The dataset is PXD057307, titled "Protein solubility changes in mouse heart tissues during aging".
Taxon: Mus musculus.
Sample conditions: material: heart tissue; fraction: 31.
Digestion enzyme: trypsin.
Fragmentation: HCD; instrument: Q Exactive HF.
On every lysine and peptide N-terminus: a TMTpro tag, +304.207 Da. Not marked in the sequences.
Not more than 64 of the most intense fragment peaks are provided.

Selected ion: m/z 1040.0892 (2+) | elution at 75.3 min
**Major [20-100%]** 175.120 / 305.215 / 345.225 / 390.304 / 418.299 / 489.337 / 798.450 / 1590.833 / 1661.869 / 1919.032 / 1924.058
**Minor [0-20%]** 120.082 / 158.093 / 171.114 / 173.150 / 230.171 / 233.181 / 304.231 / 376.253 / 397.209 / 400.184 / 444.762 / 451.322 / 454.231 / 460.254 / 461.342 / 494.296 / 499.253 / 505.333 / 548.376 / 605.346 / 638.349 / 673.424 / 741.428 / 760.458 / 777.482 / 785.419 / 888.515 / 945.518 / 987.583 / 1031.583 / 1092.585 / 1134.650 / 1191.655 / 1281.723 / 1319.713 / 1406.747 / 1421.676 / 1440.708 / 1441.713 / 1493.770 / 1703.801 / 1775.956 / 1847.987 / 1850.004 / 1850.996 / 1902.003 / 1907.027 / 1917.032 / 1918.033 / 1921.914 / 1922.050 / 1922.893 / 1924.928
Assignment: LAPSSQVFFGPALDAVR, 99%
Modified residues: only the fixed ones
Error: +7.4 ppm
Matched intensity: 72%
Bonds covered: 13 of 16
Protein's organism: Mus musculus
Measured neutral mass: 2078.164 Da
Residues the ladder does not order: P11-L13, A15-V16
Fragment annotation: 175.120 is y1, 345.225 is y3, 460.254 is y4, 741.428 is y7, 798.450 is y8, 945.518 is y9, 1092.585 is y10, 1191.655 is y11, 1319.713 is y12, 1406.747 is y13, 1493.770 is y14, 1590.833 is y15, 1661.869 is y16, 418.299 is b1, 489.337 is b2, 673.424 is b4, 760.458 is b5, 888.515 is b6, 987.583 is b7, 1134.650 is b8, 1281.723 is b9, 158.093 is y1-NH3, 390.304 is a1, 461.342 is a2, 171.114 is AV internal, 397.209 is PALD internal, 400.184 is PSSQ internal, 499.253 is PSSQV internal, 120.082 is F immonium, 305.215 is tag ion